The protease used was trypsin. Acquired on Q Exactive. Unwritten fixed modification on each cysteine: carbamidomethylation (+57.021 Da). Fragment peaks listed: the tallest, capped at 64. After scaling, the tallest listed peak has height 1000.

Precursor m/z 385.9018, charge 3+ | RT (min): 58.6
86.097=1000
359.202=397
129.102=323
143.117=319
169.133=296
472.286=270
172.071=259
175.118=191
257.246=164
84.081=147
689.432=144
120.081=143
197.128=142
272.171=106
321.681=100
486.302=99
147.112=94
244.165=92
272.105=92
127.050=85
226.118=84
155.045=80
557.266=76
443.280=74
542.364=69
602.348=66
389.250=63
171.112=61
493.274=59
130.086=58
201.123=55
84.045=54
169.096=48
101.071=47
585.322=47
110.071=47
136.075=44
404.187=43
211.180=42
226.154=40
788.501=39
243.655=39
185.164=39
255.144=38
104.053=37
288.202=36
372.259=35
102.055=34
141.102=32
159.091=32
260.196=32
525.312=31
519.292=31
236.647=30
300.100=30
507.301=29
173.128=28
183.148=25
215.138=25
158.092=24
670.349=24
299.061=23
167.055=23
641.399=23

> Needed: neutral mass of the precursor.
1154.684 Da, from (m/z − 1.00728) × 3.

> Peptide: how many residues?
11 residues.

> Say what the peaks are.
147.112	y1+
244.165	y2+
372.259	y3+
542.364	y5+
689.432	y6+
788.501	y7+
443.280	y8++
172.071	b2+
129.102	y1-H2O+
130.086	y1-NH3+
226.154	y2-H2O+
155.045	b2-NH3+
84.081	immonium K-NH3
86.097	immonium L/I
120.081	immonium F

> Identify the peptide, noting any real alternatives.
GNVPVFGIKPK - 0.99
Probably mixed in: GIDRDLPTLR/3 at m/z 385.89, with b2+ 171.112, y1+ 175.118, y2+ 288.202, y3+ 389.250, y4+ 486.302, b5+ 557.266, b6+ 670.349